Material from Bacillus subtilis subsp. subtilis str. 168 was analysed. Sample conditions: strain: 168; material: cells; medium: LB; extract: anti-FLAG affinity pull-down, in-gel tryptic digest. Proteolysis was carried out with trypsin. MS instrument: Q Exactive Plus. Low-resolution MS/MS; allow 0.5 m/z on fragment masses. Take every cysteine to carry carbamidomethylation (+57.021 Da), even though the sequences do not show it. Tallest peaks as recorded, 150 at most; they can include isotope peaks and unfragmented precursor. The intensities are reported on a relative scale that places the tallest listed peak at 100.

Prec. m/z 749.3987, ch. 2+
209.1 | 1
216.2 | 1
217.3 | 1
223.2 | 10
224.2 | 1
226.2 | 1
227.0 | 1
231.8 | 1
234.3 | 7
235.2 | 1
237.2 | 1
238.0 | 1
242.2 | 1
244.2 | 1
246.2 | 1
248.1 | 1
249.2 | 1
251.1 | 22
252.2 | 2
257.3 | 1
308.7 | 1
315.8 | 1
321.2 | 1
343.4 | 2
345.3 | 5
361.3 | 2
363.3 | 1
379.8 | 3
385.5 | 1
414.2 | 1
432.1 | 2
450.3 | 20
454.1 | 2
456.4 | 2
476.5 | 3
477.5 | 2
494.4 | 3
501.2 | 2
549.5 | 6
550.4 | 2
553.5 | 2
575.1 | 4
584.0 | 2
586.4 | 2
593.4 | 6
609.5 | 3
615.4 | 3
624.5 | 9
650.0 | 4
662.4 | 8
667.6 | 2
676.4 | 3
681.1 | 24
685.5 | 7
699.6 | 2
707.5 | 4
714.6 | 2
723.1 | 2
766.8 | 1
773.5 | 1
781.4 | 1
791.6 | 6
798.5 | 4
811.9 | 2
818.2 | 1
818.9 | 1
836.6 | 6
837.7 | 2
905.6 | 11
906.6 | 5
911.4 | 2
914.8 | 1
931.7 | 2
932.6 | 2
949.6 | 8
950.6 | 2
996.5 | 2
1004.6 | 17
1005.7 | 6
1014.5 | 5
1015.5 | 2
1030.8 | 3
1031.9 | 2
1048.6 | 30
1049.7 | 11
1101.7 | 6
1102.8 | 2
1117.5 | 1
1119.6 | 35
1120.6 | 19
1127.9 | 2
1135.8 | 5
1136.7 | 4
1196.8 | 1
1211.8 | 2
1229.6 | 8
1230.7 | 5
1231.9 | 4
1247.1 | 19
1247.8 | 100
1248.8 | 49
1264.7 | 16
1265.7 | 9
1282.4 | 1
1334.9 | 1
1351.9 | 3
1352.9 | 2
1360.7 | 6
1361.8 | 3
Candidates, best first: {"HIKDVNELVSESK": "99%"}
Modified residues: none; Molecular formula: C64H108N18O23; Bonds covered: 12 of 12; From protein: Heme-based aerotactic transducer HemAT (hemAT, O07621); Protein positions: 359-371; Neutral mass: 1496.783 Da; Stretches of unproven order: none
Peak annotations: 223.2 = a2, 234.3 = y2, 251.1 = b2, 361.3 = b3-H2O, 450.3 = y4, 476.5 = b4-H2O, 494.4 = b4, 549.5 = y5, 550.4 = y5 isotope, 593.4 = b5, 624.5 = y11++, 662.4 = y6, 681.1 = y12++, 707.5 = b6, 791.6 = y7, 836.6 = b7, 837.7 = b7 isotope, 905.6 = y8, 906.6 = y8 isotope, 949.6 = b8, 950.6 = b8 isotope, 1004.6 = y9, 1005.7 = y9 isotope, 1030.8 = b9-H2O, 1048.6 = b9, 1049.7 = b9 isotope, 1101.7 = y10-H2O, 1102.8 = y10-H2O isotope, 1119.6 = y10, 1120.6 = y10 isotope, 1135.8 = b10, 1136.7 = b10 isotope, 1229.6 = y11-H2O, 1247.8 = y11, 1248.8 = y11 isotope, 1264.7 = b11, 1265.7 = b11 isotope, 1351.9 = b12, 1352.9 = b12 isotope, 1360.7 = y12, 1361.8 = y12 isotope